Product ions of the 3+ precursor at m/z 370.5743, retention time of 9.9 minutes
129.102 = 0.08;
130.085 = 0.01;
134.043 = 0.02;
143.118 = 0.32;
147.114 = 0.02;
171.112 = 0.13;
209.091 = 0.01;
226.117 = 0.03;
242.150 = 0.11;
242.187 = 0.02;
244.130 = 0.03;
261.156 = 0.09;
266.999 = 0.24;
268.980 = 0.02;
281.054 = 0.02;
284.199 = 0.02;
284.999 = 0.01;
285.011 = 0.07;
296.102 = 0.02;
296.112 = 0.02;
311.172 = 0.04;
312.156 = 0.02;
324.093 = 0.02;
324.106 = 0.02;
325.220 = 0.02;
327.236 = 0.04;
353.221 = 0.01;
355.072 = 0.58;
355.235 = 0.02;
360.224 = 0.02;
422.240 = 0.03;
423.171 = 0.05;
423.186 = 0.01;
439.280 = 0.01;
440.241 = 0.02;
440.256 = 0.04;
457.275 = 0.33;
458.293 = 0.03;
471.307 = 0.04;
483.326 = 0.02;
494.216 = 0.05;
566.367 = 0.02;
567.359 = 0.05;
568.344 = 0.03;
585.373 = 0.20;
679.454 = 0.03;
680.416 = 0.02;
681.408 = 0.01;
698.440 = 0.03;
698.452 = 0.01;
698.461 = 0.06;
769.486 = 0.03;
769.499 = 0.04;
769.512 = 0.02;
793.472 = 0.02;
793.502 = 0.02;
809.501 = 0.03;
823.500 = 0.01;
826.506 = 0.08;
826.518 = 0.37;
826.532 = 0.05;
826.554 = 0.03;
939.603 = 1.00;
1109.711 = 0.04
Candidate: GILGAIKPVNK [secure, 99%]
Molecular formula: C51H92N14O13; Monoisotopic mass: 1108.6968 Da; Intensity explained: 61%; Cleavages seen: 9 of 10
Identified fragments: 147.114 (y1), 261.156 (y2), 360.224 (y3), 457.275 (y4), 585.373 (y5), 698.452 (y6), 769.499 (y7), 826.518 (y8), 939.603 (y9), 171.112 (b2), 284.199 (b3), 129.102 (y1-H2O), 130.085 (y1-NH3), 244.130 (y2-NH3), 440.256 (y4-NH3), 568.344 (y5-NH3), 809.501 (y8-NH3), 143.118 (a2), 1109.711 (precursor), 242.150 (int(LGA)), 242.187 (int(IK)), 311.172 (int(PVN)), 355.235 (int(ILGA))

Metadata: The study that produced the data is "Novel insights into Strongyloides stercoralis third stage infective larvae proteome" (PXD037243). Sample from Strongyloides stercoralis. Conditions of this sample: material: infective third-stage larvae (iL3); time: 3 days agar plate culture; extract: RapiGest SF in TEAB lysate, tryptic digest. Enzymatic digestion was performed using trypsin. The experiment used TripleTOF 5600 as its mass spectrometer.